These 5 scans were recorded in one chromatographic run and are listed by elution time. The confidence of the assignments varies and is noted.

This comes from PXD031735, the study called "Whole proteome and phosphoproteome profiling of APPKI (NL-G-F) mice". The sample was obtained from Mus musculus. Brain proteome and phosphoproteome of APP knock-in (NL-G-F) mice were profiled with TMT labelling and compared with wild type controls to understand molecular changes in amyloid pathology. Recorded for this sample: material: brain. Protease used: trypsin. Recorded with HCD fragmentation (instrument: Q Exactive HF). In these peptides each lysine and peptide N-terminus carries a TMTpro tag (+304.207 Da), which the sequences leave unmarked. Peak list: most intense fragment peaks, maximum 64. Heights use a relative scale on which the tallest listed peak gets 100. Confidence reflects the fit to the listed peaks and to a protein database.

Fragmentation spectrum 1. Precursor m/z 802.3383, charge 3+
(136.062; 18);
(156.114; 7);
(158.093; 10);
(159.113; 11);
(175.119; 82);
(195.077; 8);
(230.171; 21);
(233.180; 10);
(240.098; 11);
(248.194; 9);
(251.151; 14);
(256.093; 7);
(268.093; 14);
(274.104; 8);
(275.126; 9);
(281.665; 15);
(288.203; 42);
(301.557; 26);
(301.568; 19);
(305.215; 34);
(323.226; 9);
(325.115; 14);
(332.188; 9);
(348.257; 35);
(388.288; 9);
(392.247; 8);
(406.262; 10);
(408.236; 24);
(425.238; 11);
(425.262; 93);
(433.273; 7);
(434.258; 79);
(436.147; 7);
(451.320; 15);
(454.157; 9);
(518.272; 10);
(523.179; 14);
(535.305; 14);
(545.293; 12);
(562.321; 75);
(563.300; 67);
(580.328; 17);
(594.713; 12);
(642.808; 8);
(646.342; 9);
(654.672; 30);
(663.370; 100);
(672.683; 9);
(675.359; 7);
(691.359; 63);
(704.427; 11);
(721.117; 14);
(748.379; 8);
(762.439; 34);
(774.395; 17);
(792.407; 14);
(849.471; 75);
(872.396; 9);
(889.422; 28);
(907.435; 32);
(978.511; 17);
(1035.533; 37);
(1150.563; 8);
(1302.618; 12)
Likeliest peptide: EEQTDT[Phospho]S[Phospho]DGESVTHHIR - high
PTMs: phosphorylation on T6 and phosphorylation on S7
Molecular formula: C85[13C]7H148N26[15N]2O43P2
Share of listed intensity explained: 72%
Order not fixed by the main ion series: T6-S7
Ion assignments:
(136.062; 18) unassigned;
(156.114; 7) unassigned;
(158.093; 10) y1-17;
(159.113; 11) unassigned;
(175.119; 82) y1;
(195.077; 8) unassigned;
(230.171; 21) unassigned;
(233.180; 10) unassigned;
(240.098; 11) unassigned;
(248.194; 9) unassigned;
(251.151; 14) int HI;
(256.093; 7) int GES-18;
(268.093; 14) unassigned;
(274.104; 8) int GES;
(275.126; 9) int HH;
(281.665; 15) y4(2+);
(288.203; 42) y2;
(301.557; 26) unassigned;
(301.568; 19) unassigned;
(305.215; 34) whole tag;
(323.226; 9) unassigned;
(325.115; 14) unassigned;
(332.188; 9) y5(2+);
(348.257; 35) unassigned;
(388.288; 9) unassigned;
(392.247; 8) unassigned;
(406.262; 10) a1;
(408.236; 24) y3-17;
(425.238; 11) y7(2+);
(425.262; 93) y3;
(433.273; 7) unassigned;
(434.258; 79) b1;
(436.147; 7) unassigned;
(451.320; 15) unassigned;
(454.157; 9) unassigned;
(518.272; 10) y9(2+);
(523.179; 14) unassigned;
(535.305; 14) a2;
(545.293; 12) b2-18;
(562.321; 75) y4;
(563.300; 67) b2;
(580.328; 17) unassigned;
(594.713; 12) unassigned;
(642.808; 8) unassigned;
(646.342; 9) y5-17;
(654.672; 30) unassigned;
(663.370; 100) y5;
(672.683; 9) unassigned;
(675.359; 7) unassigned;
(691.359; 63) b3;
(704.427; 11) unassigned;
(721.117; 14) unassigned;
(748.379; 8) unassigned;
(762.439; 34) y6;
(774.395; 17) b4-18;
(792.407; 14) b4;
(849.471; 75) y7;
(872.396; 9) unassigned;
(889.422; 28) b5-18;
(907.435; 32) b5;
(978.511; 17) y8;
(1035.533; 37) y9;
(1150.563; 8) y10;
(1302.618; 12) unassigned

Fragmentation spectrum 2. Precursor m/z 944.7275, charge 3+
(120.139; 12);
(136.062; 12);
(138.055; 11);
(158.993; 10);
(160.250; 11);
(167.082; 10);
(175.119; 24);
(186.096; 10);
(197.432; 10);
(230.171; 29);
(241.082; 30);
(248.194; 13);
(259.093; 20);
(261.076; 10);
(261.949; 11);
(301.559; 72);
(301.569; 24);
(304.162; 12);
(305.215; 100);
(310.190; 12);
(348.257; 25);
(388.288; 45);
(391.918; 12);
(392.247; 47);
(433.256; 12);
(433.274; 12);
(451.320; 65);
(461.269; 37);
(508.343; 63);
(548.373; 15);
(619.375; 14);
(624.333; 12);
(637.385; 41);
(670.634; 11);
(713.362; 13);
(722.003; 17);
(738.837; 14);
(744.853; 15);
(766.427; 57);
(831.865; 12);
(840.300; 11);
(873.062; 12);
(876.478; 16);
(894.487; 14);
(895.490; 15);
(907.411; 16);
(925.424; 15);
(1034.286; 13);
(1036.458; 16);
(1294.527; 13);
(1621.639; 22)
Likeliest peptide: SS[Phospho]YEGDEEEEM[Oxidation]DHQEEGK - fairly high; else S[Phospho]SYEGDEEEEM[Oxidation]DHQEEGK - very low
The fragments leave the site open.
PTMs: phosphorylation on S2 and oxidation on M11
Molecular formula: C100[13C]14H173N24[15N]4O51PS
Share of listed intensity explained: 45%
Order not fixed by the main ion series: S2-H13
Ion assignments for the first candidate:
(120.139; 12) unassigned;
(136.062; 12) unassigned;
(138.055; 11) unassigned;
(158.993; 10) unassigned;
(160.250; 11) unassigned;
(167.082; 10) unassigned;
(175.119; 24) unassigned;
(186.096; 10) unassigned;
(197.432; 10) unassigned;
(230.171; 29) unassigned;
(241.082; 30) unassigned;
(248.194; 13) unassigned;
(259.093; 20) unassigned;
(261.076; 10) unassigned;
(261.949; 11) unassigned;
(301.559; 72) unassigned;
(301.569; 24) unassigned;
(304.162; 12) unassigned;
(305.215; 100) whole tag;
(310.190; 12) y3-18(2+);
(348.257; 25) unassigned;
(388.288; 45) unassigned;
(391.918; 12) unassigned;
(392.247; 47) b1;
(433.256; 12) unassigned;
(433.274; 12) unassigned;
(451.320; 65) y1;
(461.269; 37) b2-98;
(508.343; 63) y2;
(548.373; 15) unassigned;
(619.375; 14) y3-18;
(624.333; 12) b3-98;
(637.385; 41) y3;
(670.634; 11) unassigned;
(713.362; 13) unassigned;
(722.003; 17) unassigned;
(738.837; 14) unassigned;
(744.853; 15) unassigned;
(766.427; 57) y4;
(831.865; 12) y11-18(2+);
(840.300; 11) unassigned;
(873.062; 12) unassigned;
(876.478; 16) y5-18;
(894.487; 14) y5;
(895.490; 15) y5 13C;
(907.411; 16) unassigned;
(925.424; 15) b6-98;
(1034.286; 13) unassigned;
(1036.458; 16) unassigned;
(1294.527; 13) unassigned;
(1621.639; 22) unassigned

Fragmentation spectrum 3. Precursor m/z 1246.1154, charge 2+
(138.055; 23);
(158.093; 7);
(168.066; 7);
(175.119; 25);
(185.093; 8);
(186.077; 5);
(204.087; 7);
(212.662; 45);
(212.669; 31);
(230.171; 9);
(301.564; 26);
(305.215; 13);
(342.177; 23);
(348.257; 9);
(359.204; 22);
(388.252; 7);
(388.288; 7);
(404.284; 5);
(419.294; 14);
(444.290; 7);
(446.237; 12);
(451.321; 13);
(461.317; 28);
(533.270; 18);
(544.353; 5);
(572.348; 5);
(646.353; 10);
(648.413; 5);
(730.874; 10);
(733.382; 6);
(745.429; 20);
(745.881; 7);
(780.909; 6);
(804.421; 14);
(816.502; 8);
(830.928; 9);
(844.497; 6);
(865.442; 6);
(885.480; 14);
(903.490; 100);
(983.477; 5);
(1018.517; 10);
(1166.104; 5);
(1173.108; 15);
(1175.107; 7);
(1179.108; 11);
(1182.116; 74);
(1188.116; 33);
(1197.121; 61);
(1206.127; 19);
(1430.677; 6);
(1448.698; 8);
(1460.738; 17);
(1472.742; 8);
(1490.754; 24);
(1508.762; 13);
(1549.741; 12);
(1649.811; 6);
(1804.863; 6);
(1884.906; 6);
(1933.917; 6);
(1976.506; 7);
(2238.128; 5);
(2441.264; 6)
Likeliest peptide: RQSS[Phospho]VTSQSQDVASLSSPSR - low; else RQS[Phospho]SVTSQSQDVASLSSPSR - low
The fragments leave the site open.
Ion assignments for the first candidate:
(138.055; 23) unassigned;
(158.093; 7) y1-17;
(168.066; 7) unassigned;
(175.119; 25) y1;
(185.093; 8) int SP;
(186.077; 5) unassigned;
(204.087; 7) unassigned;
(212.662; 45) unassigned;
(212.669; 31) unassigned;
(230.171; 9) unassigned;
(301.564; 26) unassigned;
(305.215; 13) whole tag;
(342.177; 23) y3-17;
(348.257; 9) unassigned;
(359.204; 22) y3;
(388.252; 7) unassigned;
(388.288; 7) unassigned;
(404.284; 5) unassigned;
(419.294; 14) unassigned;
(444.290; 7) unassigned;
(446.237; 12) y4;
(451.321; 13) unassigned;
(461.317; 28) b1;
(533.270; 18) y5;
(544.353; 5) unassigned;
(572.348; 5) b2-17;
(646.353; 10) y6;
(648.413; 5) a3;
(730.874; 10) unassigned;
(733.382; 6) y7;
(745.429; 20) b4-98;
(745.881; 7) b11-98(2+);
(780.909; 6) unassigned;
(804.421; 14) y8;
(816.502; 8) unassigned;
(830.928; 9) b13-98(2+);
(844.497; 6) b5-98;
(865.442; 6) unassigned;
(885.480; 14) y9-18;
(903.490; 100) y9;
(983.477; 5) unassigned;
(1018.517; 10) y10;
(1166.104; 5) unassigned;
(1173.108; 15) unassigned;
(1175.107; 7) unassigned;
(1179.108; 11) unassigned;
(1182.116; 74) unassigned;
(1188.116; 33) unassigned;
(1197.121; 61) precursor-98(2+);
(1206.127; 19) unassigned;
(1430.677; 6) y14-18;
(1448.698; 8) y14;
(1460.738; 17) unassigned;
(1472.742; 8) unassigned;
(1490.754; 24) b11-98;
(1508.762; 13) unassigned;
(1549.741; 12) y15;
(1649.811; 6) unassigned;
(1804.863; 6) y18-98;
(1884.906; 6) unassigned;
(1933.917; 6) unassigned;
(1976.506; 7) unassigned;
(2238.128; 5) unassigned;
(2441.264; 6) unassigned

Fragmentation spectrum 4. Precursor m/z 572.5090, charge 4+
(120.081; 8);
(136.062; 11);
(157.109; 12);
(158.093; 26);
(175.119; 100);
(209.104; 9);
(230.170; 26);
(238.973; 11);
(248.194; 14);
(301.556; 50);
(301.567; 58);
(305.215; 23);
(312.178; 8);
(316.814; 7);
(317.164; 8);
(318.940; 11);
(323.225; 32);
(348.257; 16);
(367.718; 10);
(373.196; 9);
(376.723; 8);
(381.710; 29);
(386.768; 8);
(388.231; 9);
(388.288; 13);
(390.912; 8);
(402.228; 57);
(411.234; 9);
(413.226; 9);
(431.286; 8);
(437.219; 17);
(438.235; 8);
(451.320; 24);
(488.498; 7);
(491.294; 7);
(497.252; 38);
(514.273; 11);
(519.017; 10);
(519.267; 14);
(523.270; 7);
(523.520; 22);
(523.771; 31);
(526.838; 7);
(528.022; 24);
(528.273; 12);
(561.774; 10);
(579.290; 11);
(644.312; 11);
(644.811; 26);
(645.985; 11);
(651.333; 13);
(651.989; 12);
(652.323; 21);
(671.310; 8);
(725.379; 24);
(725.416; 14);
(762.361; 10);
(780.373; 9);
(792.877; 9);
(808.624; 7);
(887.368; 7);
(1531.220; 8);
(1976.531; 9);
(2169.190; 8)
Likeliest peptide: WSRS[Phospho]PS[Phospho]EGREHTTHR - high
PTMs: phosphorylation on S4 and phosphorylation on S6
Molecular formula: C83[13C]7H142N30[15N]2O34P2
Share of listed intensity explained: 36%
Order not fixed by the main ion series: S2-R3, S4-S6, G8-R9
Ion assignments:
(120.081; 8) unassigned;
(136.062; 11) unassigned;
(157.109; 12) y1-18;
(158.093; 26) y1-17;
(175.119; 100) y1;
(209.104; 9) unassigned;
(230.170; 26) unassigned;
(238.973; 11) unassigned;
(248.194; 14) unassigned;
(301.556; 50) unassigned;
(301.567; 58) unassigned;
(305.215; 23) whole tag;
(312.178; 8) y2;
(316.814; 7) unassigned;
(317.164; 8) y5-18(2+);
(318.940; 11) unassigned;
(323.225; 32) unassigned;
(348.257; 16) unassigned;
(367.718; 10) b3(2+);
(373.196; 9) unassigned;
(376.723; 8) unassigned;
(381.710; 29) unassigned;
(386.768; 8) unassigned;
(388.231; 9) unassigned;
(388.288; 13) unassigned;
(390.912; 8) unassigned;
(402.228; 57) b4-98(2+);
(411.234; 9) unassigned;
(413.226; 9) y3;
(431.286; 8) unassigned;
(437.219; 17) unassigned;
(438.235; 8) unassigned;
(451.320; 24) unassigned;
(488.498; 7) unassigned;
(491.294; 7) b1;
(497.252; 38) y8(2+);
(514.273; 11) y4;
(519.017; 10) unassigned;
(519.267; 14) unassigned;
(523.270; 7) unassigned;
(523.520; 22) unassigned;
(523.771; 31) unassigned;
(526.838; 7) unassigned;
(528.022; 24) unassigned;
(528.273; 12) unassigned;
(561.774; 10) y9(2+);
(579.290; 11) unassigned;
(644.312; 11) unassigned;
(644.811; 26) y11-98(2+);
(645.985; 11) unassigned;
(651.333; 13) y5;
(651.989; 12) unassigned;
(652.323; 21) unassigned;
(671.310; 8) unassigned;
(725.379; 24) unassigned;
(725.416; 14) unassigned;
(762.361; 10) y6-18;
(780.373; 9) y6;
(792.877; 9) unassigned;
(808.624; 7) unassigned;
(887.368; 7) b11(2+);
(1531.220; 8) unassigned;
(1976.531; 9) unassigned;
(2169.190; 8) unassigned

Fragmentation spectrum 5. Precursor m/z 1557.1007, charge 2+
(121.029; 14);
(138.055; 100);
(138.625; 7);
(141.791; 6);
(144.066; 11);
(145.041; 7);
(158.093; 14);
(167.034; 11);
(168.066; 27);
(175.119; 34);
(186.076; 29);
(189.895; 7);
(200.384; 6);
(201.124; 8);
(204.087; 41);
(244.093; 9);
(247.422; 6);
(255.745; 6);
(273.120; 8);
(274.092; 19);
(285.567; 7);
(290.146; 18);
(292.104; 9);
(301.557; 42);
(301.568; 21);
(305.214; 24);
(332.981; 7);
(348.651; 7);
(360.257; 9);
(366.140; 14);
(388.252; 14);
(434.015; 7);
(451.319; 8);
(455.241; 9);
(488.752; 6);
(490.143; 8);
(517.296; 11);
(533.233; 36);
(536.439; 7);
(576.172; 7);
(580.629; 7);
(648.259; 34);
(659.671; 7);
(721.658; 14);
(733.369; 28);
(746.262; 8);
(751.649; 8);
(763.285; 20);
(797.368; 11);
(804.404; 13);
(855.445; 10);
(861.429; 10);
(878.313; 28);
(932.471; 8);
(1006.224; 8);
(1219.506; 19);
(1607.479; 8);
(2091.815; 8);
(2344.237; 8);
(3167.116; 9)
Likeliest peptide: M[Oxidation]ESEAGADDS[Phospho]AEEGDLLDDDDNEDR - medium; else M[Oxidation]ES[Phospho]EAGADDSAEEGDLLDDDDNEDR - very low
The fragments leave the site open.
Ion assignments for the first candidate:
(121.029; 14) unassigned;
(138.055; 100) unassigned;
(138.625; 7) unassigned;
(141.791; 6) unassigned;
(144.066; 11) unassigned;
(145.041; 7) unassigned;
(158.093; 14) y1-17;
(167.034; 11) unassigned;
(168.066; 27) unassigned;
(175.119; 34) y1;
(186.076; 29) unassigned;
(189.895; 7) unassigned;
(200.384; 6) unassigned;
(201.124; 8) unassigned;
(204.087; 41) unassigned;
(244.093; 9) int GAD;
(247.422; 6) unassigned;
(255.745; 6) unassigned;
(273.120; 8) y2-17;
(274.092; 19) unassigned;
(285.567; 7) unassigned;
(290.146; 18) y2;
(292.104; 9) unassigned;
(301.557; 42) unassigned;
(301.568; 21) unassigned;
(305.214; 24) whole tag;
(332.981; 7) unassigned;
(348.651; 7) unassigned;
(360.257; 9) unassigned;
(366.140; 14) unassigned;
(388.252; 14) unassigned;
(434.015; 7) unassigned;
(451.319; 8) unassigned;
(455.241; 9) unassigned;
(488.752; 6) unassigned;
(490.143; 8) unassigned;
(517.296; 11) b2-64;
(533.233; 36) y4;
(536.439; 7) unassigned;
(576.172; 7) unassigned;
(580.629; 7) unassigned;
(648.259; 34) y5;
(659.671; 7) unassigned;
(721.658; 14) unassigned;
(733.369; 28) b4-64;
(746.262; 8) y6-17;
(751.649; 8) unassigned;
(763.285; 20) y6;
(797.368; 11) b4;
(804.404; 13) b5-64;
(855.445; 10) unassigned;
(861.429; 10) b6-64;
(878.313; 28) y7;
(932.471; 8) b7-64;
(1006.224; 8) unassigned;
(1219.506; 19) y10;
(1607.479; 8) unassigned;
(2091.815; 8) unassigned;
(2344.237; 8) unassigned;
(3167.116; 9) unassigned